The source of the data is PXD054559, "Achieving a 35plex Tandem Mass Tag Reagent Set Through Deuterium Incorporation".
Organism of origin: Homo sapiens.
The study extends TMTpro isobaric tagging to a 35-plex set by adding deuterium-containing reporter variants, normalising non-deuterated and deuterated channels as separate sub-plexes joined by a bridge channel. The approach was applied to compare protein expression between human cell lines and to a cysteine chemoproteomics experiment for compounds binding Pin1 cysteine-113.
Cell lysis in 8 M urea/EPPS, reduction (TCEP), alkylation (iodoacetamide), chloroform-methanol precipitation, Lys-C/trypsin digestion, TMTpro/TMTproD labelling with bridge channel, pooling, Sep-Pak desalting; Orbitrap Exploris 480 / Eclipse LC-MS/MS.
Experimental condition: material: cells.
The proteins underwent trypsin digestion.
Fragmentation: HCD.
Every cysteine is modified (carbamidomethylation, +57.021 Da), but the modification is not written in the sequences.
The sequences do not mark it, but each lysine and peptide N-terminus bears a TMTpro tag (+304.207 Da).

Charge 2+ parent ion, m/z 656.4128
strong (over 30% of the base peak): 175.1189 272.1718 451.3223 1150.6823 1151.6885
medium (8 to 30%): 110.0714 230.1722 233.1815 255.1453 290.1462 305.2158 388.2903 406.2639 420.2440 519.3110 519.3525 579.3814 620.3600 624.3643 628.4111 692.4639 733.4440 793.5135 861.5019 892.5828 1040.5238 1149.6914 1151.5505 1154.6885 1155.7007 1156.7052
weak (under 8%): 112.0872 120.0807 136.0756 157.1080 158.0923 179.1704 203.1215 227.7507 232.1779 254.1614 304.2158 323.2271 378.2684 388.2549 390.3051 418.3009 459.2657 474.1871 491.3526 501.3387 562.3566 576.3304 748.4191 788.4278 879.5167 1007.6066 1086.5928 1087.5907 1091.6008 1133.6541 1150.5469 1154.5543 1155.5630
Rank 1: DVTGALK (0.95)
Mods: only the fixed ones; Precursor error: +4.2 ppm; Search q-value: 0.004; Protein match: Olfactory receptor 2T1 (OR2T1, O43869); Organism: Homo sapiens; Precursor neutral mass: 1310.811 Da; Order taken from the database: G4-A5
Fragment matches: [(451.32, "y1"), (692.46, "y4"), (793.51, "y5"), (892.58, "y6"), (420.24, "b1"), (519.31, "b2"), (620.36, "b3"), (748.42, "b5"), (861.50, "b6"), (388.25, "y5-H2O++"), (305.22, "whole tag")]